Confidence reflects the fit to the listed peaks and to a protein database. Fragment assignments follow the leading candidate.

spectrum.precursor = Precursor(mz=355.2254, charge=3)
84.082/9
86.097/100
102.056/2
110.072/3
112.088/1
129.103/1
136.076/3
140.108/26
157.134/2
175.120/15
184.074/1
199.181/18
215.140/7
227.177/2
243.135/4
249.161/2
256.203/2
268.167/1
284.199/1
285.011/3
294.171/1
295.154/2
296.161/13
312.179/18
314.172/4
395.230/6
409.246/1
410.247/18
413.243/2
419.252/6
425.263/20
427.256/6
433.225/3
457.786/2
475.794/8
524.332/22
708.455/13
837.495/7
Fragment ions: 175.120: y1 +R; 312.179: y2 +H; 425.263: y3 +I; 524.332: y4 +V; 708.455: y5 +K(+56.03); 837.495: y6 +E; 419.252: y6^2+; 475.794: y7^2+ +I; 227.177: b2 +II; 294.171: y2-H2O; 295.154: y2-NH3; 410.247: y6-H2O^2+; 199.181: a2; 215.140: int IE-CO; 243.135: int IE; 256.203: int K(+56.03)V-CO; 284.199: int K(+56.03)V; 296.161: int EK(+56.03)-H2O; 314.172: int EK(+56.03); 395.230: int EK(+56.03)V-H2O; 409.246: int IEK(+56.03)-H2O; 413.243: int EK(+56.03)V; 427.256: int IEK(+56.03); 86.097: imm. L/I; 102.056: imm. E; 110.072: imm. H; 112.088: imm. R-NH3
Proposed sequence: IIEK(+56.03)VIHR
Certainty: 0.90
Competing matches: -
PTMs: propionylation on K4
Formula: C49H86N14O12
Mass error: -0.6 ppm
Intensity explained: 85%
Bonds covered: 7 of 7
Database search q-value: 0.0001
Organism: Homo sapiens
Observed mass: 1062.654 Da
Order not fixed by the main ion series: none

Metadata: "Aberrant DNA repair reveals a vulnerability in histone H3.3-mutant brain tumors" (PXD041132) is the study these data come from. Origin (species): Homo sapiens. The sample: strain: U2OS; material: cells (histone gel bands from total extract). The proteins underwent trypsin digestion. Recorded with HCD fragmentation (instrument: Q Exactive HF).